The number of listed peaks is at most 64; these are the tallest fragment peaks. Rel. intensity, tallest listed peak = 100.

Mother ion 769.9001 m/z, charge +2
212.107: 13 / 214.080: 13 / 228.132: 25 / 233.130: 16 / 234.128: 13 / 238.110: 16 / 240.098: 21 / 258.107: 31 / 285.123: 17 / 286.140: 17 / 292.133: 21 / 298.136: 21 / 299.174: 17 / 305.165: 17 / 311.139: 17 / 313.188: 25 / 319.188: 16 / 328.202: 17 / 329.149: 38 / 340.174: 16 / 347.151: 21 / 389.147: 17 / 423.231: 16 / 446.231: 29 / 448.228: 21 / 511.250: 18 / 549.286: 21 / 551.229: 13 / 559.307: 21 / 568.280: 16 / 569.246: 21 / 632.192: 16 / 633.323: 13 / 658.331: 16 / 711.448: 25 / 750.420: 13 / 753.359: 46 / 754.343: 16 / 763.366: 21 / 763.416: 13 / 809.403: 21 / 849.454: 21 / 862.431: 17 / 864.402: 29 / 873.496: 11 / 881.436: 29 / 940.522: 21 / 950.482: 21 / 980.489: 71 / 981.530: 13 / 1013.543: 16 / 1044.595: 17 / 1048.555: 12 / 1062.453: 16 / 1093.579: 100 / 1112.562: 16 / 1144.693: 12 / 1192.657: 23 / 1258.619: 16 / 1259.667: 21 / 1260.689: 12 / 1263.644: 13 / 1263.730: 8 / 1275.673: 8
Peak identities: 258.107 b3-H2O, 299.174 int(VQA), 313.188 int(QAL), 329.149 b4-H2O, 347.151 b4, 446.231 b5, 551.229 y4-H2O, 559.307 b6, 569.246 y4, 753.359 y6, 864.402 y7-NH3, 980.489 y8, 1093.579 y9, 1112.562 b11-H2O, 1192.657 y10
Proposed peptide: SSTAVIVQALC[Carbamidomethyl]DFK - 0.90
PTMs: carbamidomethylation on C11
Precursor error: +3.0 ppm
Share of listed intensity explained: 38%
Bond coverage: 5 of 13
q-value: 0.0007
Observed mass: 1537.786 Da

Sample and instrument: The specimen is from Oncorhynchus mykiss. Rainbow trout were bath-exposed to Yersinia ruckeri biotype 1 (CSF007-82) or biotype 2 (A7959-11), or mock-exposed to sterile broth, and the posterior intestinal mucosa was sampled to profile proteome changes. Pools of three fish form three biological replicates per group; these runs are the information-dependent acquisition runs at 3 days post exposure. Experimental condition: material: posterior intestinal mucosa; treatment: Yersinia ruckeri biotype 1 (CSF007-82) bath exposure; time: 3 days post exposure; extract: FASP tryptic digest. Protease for the digest: trypsin. The mass spectrometer used for acquisition was TripleTOF 5600.